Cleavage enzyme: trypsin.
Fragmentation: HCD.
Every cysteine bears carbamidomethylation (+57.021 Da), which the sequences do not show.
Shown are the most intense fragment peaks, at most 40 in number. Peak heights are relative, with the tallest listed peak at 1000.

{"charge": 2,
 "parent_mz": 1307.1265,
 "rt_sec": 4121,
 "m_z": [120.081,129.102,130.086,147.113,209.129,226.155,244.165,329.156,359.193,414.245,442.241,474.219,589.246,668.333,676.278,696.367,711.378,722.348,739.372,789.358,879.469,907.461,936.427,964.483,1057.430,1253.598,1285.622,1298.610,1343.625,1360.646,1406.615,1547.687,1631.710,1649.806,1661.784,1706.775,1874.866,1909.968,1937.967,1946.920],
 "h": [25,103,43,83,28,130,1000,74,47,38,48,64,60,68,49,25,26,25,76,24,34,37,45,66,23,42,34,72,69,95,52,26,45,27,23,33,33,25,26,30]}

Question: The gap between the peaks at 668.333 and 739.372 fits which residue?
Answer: The distance between the peaks is 71.039, which fits the residue mass of alanine (A), 71.037.

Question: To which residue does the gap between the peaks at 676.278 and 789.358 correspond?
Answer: The residue mass of leucine or isoleucine (L/I) is 113.084, which matches the gap of 113.080.

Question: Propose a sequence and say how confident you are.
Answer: [Carbamyl]-ERIPEAPAGPPSDFGLFLSDDDPK
Certainty: almost certain, 99%

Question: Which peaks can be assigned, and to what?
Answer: 147.113 = y1 | 244.165 = y2 | 359.193 = y3 | 474.219 = y4 | 589.246 = y5 | 676.278 = y6 | 789.358 = y7 | 936.427 = y8 | 1253.598 = y11 | 1706.775 = y16 | 1874.866 = y18 | 329.156 = b2 | 442.241 = b3 | 668.333 = b5 | 739.372 = b6 | 907.461 = b8 | 964.483 = b9 | 1360.646 = b13 | 1937.967 = b18 | 129.102 = y1-18 | 130.086 = y1-17 | 226.155 = y2-18 | 722.348 = b6-17 | 1343.625 = b13-17 | 414.245 = a3 | 711.378 = a6 | 879.469 = a8 | 1909.968 = a18 | 1298.610 = prec-17^2 | 120.081 = F immonium

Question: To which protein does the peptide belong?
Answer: Talin-1 (TLN1, Q9Y490), residues 34 to 57.

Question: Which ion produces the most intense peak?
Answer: The annotation at m/z 244.165 is y2, which stands for the last 2 residues (PK), charge 1+.